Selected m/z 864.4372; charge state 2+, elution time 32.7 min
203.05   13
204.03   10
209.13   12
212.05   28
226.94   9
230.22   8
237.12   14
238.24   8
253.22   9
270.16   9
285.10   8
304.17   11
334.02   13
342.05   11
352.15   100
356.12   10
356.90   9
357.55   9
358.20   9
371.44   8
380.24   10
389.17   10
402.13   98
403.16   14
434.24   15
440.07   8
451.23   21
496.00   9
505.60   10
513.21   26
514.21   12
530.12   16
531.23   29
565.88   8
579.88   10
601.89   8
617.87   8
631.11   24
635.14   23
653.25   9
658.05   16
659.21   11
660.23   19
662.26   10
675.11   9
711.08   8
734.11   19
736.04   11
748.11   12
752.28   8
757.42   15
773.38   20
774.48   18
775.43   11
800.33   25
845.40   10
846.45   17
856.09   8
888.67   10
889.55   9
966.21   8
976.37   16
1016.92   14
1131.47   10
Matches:
1) VDHVDSVMTITQPTGK (0.99)
Monoisotopic mass: 1726.8560 Da | Intensity explained: 44% | Cleavages seen: 9 of 15 | Protein match: Putative membrane protein YdgH (ydgH, P96706) | Protein positions: 441-456 | Species: Bacillus subtilis | Observed mass: 1726.860 Da | Order taken from the database: V1-D2, D5-S6, T9-I10, P13-K16
Interpreted peaks: y4 = 402.13; y5 = 530.12; y6 = 631.11; y8 = 845.40; y9 = 976.37; y14^2 = 757.42; b3 = 352.15; b4 = 451.23; b6 = 653.25; b7 = 752.28; y5-NH3 = 513.21; b3-H2O = 334.02; b6-H2O = 635.14; b7-H2O = 734.11; b9-H2O = 966.21; y4 M+1 = 403.16; y5-NH3 M+1 = 514.21

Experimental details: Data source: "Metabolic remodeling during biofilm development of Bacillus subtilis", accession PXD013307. The sample was taken from Bacillus subtilis subsp. subtilis NCIB 3610 = ATCC 6051 = DSM 10. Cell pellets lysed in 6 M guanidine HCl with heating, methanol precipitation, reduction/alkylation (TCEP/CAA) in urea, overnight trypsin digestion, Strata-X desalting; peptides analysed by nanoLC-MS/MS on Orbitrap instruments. Recorded for this sample: strain: NCIB 3610; material: pellicle biofilm cells; time: 32 h. Digestion protease: trypsin. Fragmentation was done with HCD. Expect fragment mass errors of up to 0.5 m/z.